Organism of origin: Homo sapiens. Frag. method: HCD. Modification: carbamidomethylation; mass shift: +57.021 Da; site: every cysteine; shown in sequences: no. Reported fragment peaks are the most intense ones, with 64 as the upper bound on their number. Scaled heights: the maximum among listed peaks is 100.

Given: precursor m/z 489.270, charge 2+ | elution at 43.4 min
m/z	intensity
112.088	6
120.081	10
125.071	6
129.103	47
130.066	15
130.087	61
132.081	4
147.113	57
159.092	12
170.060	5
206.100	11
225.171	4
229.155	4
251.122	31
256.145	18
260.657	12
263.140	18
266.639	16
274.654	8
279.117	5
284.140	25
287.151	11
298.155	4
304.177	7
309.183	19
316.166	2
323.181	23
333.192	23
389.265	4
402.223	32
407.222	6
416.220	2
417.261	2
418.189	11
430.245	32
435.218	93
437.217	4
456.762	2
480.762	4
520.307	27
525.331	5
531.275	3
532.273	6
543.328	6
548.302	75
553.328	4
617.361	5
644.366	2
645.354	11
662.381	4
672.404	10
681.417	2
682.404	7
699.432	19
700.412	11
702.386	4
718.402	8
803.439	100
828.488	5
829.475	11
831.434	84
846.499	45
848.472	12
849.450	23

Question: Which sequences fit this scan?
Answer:
* MFRIPWK - probable

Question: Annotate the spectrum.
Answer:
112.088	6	Imm-R-NH3
120.081	10	Imm-F
125.071	6	n/a
129.103	47	y1-H2O
130.066	15	n/a
130.087	61	y1-NH3
132.081	4	n/a
147.113	57	y1
159.092	12	Imm-W
170.060	5	n/a
206.100	11	n/a
225.171	4	n/a
229.155	4	n/a
251.122	31	a2
256.145	18	PW-CO internal
260.657	12	n/a
263.140	18	n/a
266.639	16	n/a
274.654	8	b4^2
279.117	5	b2
284.140	25	PW internal
287.151	11	n/a
298.155	4	n/a
304.177	7	FR internal
309.183	19	n/a
316.166	2	y2-NH3
323.181	23	b5^2
333.192	23	y2
389.265	4	n/a
402.223	32	n/a
407.222	6	a3
416.220	2	b6^2
417.261	2	FRI internal
418.189	11	b3-NH3
430.245	32	y3
435.218	93	b3
437.217	4	n/a
456.762	2	n/a
480.762	4	p-NH3^2
520.307	27	a4
525.331	5	n/a
531.275	3	b4-NH3
532.273	6	n/a
543.328	6	y4
548.302	75	b4
553.328	4	RIPW internal
617.361	5	a5
644.366	2	n/a
645.354	11	b5
662.381	4	n/a
672.404	10	n/a
681.417	2	n/a
682.404	7	y5-NH3
699.432	19	y5
700.412	11	n/a
702.386	4	n/a
718.402	8	n/a
803.439	100	a6
828.488	5	n/a
829.475	11	y6-NH3
831.434	84	b6
846.499	45	y6
848.472	12	n/a
849.450	23	n/a

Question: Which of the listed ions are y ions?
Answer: y1, y2, y3, y4, y5 and y6.

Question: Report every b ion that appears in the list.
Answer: b2, b3, b4, b5 and b6.

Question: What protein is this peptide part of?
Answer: Interferon regulatory factor 8 (IRF8, Q02556), residues 35 to 41; it is shared, with other genes numbering 1.